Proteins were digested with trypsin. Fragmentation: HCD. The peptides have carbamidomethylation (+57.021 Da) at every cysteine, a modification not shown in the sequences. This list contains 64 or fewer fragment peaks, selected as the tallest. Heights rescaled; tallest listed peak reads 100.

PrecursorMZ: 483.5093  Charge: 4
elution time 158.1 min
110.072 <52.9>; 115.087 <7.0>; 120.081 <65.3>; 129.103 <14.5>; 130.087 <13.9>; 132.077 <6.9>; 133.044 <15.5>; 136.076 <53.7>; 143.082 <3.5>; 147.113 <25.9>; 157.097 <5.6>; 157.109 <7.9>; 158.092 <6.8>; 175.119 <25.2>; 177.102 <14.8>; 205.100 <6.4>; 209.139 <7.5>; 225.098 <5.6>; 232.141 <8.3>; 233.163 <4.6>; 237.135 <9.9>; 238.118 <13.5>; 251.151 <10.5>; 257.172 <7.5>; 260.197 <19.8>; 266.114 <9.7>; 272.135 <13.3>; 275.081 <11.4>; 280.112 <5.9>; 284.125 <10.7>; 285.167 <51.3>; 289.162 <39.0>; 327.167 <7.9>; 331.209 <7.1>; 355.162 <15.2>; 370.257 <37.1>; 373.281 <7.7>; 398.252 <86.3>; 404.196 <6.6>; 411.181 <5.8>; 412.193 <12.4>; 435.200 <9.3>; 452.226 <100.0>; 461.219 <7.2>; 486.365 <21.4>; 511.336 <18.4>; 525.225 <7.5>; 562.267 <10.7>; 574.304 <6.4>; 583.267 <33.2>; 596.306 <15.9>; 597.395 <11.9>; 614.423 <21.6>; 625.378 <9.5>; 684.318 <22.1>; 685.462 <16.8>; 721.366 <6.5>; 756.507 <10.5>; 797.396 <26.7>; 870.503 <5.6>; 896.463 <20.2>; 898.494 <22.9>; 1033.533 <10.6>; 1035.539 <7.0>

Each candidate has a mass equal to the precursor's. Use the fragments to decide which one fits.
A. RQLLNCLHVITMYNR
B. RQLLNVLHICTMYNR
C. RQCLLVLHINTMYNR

Select A (RQLLNCLHVITMYNR).

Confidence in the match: 99%
Identified fragments:
mz,ion
175.119,y1 +R
289.162,y2 +N
452.226,y3 +Y
583.267,y4 +M
684.318,y5 +T
797.396,y6 +I
896.463,y7 +V
1033.533,y8 +H
285.167,b2 +RQ
398.252,b3 +L
511.336,b4 +L
625.378,b5 +N
898.494,b7 +CL
157.109,y1-H2O
158.092,y1-NH3
272.135,y2-NH3
435.200,y3-NH3
257.172,a2
370.257,a3
870.503,a7
209.139,int HV-CO
237.135,int HV
251.151,int LH
275.081,int NC
411.181,int CLH
525.225,int NCLH
110.072,immonium H
133.044,immonium C(cam)
136.076,immonium Y